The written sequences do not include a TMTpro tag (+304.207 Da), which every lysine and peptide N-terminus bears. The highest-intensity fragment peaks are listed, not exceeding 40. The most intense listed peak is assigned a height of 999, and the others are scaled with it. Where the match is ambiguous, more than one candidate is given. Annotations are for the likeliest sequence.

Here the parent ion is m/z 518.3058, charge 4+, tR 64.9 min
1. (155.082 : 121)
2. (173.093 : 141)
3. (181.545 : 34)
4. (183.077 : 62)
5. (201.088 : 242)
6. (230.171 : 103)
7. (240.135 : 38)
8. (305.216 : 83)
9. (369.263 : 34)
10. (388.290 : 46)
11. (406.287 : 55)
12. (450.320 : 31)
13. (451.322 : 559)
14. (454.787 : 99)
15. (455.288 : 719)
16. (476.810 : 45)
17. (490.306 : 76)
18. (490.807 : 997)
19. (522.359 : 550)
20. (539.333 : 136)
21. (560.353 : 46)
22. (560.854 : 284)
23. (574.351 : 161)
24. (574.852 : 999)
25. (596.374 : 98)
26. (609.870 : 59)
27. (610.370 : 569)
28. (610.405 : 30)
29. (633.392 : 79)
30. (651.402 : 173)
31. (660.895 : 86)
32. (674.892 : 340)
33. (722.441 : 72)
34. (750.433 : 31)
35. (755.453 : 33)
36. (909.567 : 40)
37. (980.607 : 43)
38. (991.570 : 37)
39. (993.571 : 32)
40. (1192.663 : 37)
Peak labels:
| m/z | ion |
|---|---|
| 451.322 | y1 |
| 522.359 | y2 |
| 651.402 | y3 |
| 722.441 | y4 |
| 369.263 | b1^2 |
| 909.567 | b3 |
| 455.288 | b3^2 |
| 980.607 | b4 |
| 490.807 | b4^2 |
| 539.333 | b5^2 |
| 574.852 | b6^2 |
| 610.370 | b7^2 |
| 674.892 | b8^2 |
| 633.392 | y3-18 |
| 173.093 | internal-AE-28 |
| 183.077 | internal-AE-18 |
| 201.088 | internal-AE |
| 240.135 | internal-APA |
| 305.216 | cleaved tag |
Hits:
* KGDAPAAEAEAK | firm, 99%
Modified residues: only the fixed ones; Precursor mass error: +0.1 ppm; Bonds covered: 10 of 11; Neutral mass: 2069.194 Da

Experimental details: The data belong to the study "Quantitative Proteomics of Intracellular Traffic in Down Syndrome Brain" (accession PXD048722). Species: Mus musculus. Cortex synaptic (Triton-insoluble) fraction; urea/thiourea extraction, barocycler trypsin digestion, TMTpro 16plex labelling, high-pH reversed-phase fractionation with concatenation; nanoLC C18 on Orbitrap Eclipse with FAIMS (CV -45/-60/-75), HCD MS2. Conditions of this sample: strain: Ts65Dn x B6C3F1 offspring; material: cerebral cortex synaptic fraction; extract: Triton-insoluble synaptic fraction. The digestion used trypsin.